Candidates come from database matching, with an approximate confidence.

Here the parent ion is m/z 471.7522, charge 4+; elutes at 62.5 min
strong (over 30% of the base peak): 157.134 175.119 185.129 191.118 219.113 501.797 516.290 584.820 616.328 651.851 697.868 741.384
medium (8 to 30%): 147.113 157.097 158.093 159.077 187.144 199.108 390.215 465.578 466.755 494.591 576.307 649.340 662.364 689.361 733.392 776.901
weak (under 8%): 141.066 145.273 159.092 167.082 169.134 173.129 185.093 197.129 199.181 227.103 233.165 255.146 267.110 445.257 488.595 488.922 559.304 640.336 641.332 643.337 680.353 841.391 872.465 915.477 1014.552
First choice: AFLASPEHVNRPVFGSR (very high)
Modifications: none; Molecular formula: C85H130N26O23; Theoretical neutral mass: 1882.9802 Da; Precursor mass error: -0.3 ppm; Matched intensity: 68%; Bond coverage: 10 of 16; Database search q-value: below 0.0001; From protein: Glutathione S-transferase (LOC100053249, A0A9L0TQI2); Protein's organism: Equus caballus; Order taken from the database: A1-F2, N10-R11, P12-S16
Annotation:
ion	m/z
internal-AS-H2O	141.066
internal-SP-CO	157.097
internal-LA-CO	157.134
y1-NH3	158.093
internal-AS	159.077
internal-SP-H2O	167.082
internal-PV-CO	169.134
y1	175.119
internal-SP	185.093
internal-LA	185.129
a2	191.118
internal-PV	197.129
internal-PE-CO	199.108
b2	219.113
internal-PE	227.103
internal-EH	267.110
y10^3	390.215
y12^3	465.578
y8^2	466.755
y13^3	494.591
y9^2	516.290
y10-NH3^2	576.307
y10^2	584.820
y11-H2O^2	640.336
y11^2	649.340
y6	662.364
y12^2	697.868
y13^2	741.384
y14^2	776.901
y8-NH3	915.477
y9-NH3	1014.552

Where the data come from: The sample is from Equus caballus. Plasma lysed in Na2CO3 with inhibitors, sonicated, urea/thiourea denatured, reduced (DTT), alkylated (iodoacetamide), Lys-C/trypsin digested, lipids precipitated with formic acid, desalted; processed in batches of 12; LC-MS/MS on Orbitrap (Exactive Plus / Exploris 480). Proteolytic enzyme: trypsin. For these spectra the fragmentation method was HCD.